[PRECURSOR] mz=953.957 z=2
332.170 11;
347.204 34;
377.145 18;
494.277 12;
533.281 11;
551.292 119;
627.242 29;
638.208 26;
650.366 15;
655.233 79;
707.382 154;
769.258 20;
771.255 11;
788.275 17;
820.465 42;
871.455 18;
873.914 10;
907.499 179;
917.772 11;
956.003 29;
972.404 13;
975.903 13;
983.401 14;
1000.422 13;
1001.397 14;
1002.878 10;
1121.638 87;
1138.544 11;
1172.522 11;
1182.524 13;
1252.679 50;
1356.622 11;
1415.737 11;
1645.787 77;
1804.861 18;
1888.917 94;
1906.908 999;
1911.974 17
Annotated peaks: 347.204 [y3] | 494.277 [y4] | 551.292 [y5] | 650.366 [y6] | 707.382 [y7] | 820.465 [y8] | 907.499 [y9] | 1121.638 [y10] | 1252.679 [y11] | 1415.737 [y12] | 1645.787 [y14] | 377.145 [b3] | 655.233 [b5] | 1000.422 [b7] | 1356.622 [b11] | 533.281 [y5-H2O] | 638.208 [b5-NH3] | 769.258 [b6-NH3] | 983.401 [b7-NH3] | 1182.524 [b9-H2O] | 627.242 [a5] | 1906.908 [precursor]
Peptide call: NFDDYMK[hydroxyisobutyryl]SLGVGFATR, 90%
PTMs: hydroxyisobutyrylation on K7
Chemical formula: C85H127N21O27S
Theoretical neutral mass: 1905.8931 Da
Residues the ladder does not order: N1-F2, A14-R16

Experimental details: The biological source of the sample is Mus musculus. Kidney tissue ground in liquid nitrogen and lysed in 8 M urea with deacetylase inhibitors (NAM, TSA). Proteins reduced with DTT, alkylated with iodoacetamide and digested with trypsin. Lactyl-lysine peptides enriched, analysed by LC-MS/MS on a timsTOF Pro. Experimental condition: material: kidney. The proteins had been digested by trypsin. Measurements were performed with timsTOF Pro as the instrument. Note that fragments of known charge are reported as if singly charged.